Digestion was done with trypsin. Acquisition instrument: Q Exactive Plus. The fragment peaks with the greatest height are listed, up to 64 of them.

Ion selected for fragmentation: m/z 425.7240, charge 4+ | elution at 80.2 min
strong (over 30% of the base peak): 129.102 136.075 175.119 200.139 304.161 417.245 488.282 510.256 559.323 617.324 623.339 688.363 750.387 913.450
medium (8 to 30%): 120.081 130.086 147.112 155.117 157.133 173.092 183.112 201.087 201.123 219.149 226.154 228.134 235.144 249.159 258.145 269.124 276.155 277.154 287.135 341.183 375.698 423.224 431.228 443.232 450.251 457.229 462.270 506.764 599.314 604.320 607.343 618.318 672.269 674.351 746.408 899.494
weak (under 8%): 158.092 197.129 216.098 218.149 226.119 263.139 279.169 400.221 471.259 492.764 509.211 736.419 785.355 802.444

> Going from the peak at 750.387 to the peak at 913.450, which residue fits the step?
The spacing comes out at 163.063. That corresponds to tyrosine (Y), residue mass 163.063.

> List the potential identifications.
{"KIGGHGAEYVAEALER": 0.99}

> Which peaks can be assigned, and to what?
y1	175.119
y2	304.161
y3	417.245
y4	488.282
y5	617.324
y6	688.363
b8	750.387
b8^2	375.698
b9	913.450
b9^2	457.229
b10^2	506.764
y1-NH3	158.092
y2-NH3	287.135
y3-NH3	400.221
y4-NH3	471.259
y5-H2O	599.314
b7-NH3	604.320
int AE-CO	173.092
int AE	201.087
int IGG	228.134
int YV-CO	235.144
int YV	263.139
Y immonium	136.075

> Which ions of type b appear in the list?
b8, b9 and b10.